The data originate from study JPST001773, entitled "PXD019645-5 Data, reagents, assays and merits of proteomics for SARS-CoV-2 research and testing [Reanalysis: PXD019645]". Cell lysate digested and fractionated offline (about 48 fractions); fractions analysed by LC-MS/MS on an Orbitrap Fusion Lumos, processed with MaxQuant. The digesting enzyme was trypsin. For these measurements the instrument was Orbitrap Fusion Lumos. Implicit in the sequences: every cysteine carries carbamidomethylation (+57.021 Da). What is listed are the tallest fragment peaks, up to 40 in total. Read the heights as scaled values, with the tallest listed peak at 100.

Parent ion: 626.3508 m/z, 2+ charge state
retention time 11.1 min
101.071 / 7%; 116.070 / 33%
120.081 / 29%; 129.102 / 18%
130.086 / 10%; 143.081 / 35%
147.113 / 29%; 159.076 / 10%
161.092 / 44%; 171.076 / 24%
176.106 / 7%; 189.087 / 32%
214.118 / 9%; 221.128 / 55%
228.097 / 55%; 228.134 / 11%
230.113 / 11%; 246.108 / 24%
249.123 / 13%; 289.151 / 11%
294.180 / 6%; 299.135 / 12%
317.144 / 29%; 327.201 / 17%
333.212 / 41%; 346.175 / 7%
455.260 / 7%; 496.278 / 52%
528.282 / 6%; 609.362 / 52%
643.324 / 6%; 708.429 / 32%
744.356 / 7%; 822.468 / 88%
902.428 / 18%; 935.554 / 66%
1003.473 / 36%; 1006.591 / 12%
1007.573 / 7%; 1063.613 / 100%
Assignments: y1 147.113, y3 333.212, y4 496.278, y5 609.362, y6 708.429, y7 822.468, y8 935.554, y9 1006.591, y10 1063.613, b2 189.087, b3 246.108, b4 317.144, y1-H2O 129.102, y1-NH3 130.086, b2-H2O 171.076, b3-H2O 228.097, b4-H2O 299.135, a2 161.092, a4 289.151, internal TG 159.076, internal NV 214.118, internal LN 228.134, internal TGA 230.113, internal LNV 327.201
Matches:
#1 STGALNVLYSVK (99%)
PTMs: none | Calculated monoisotopic mass: 1250.6871 Da | Precursor error: -0.0 ppm | Intensity explained: 74% | Backbone bonds with an ion: 9 of 11 | Neutral mass: 1250.687 Da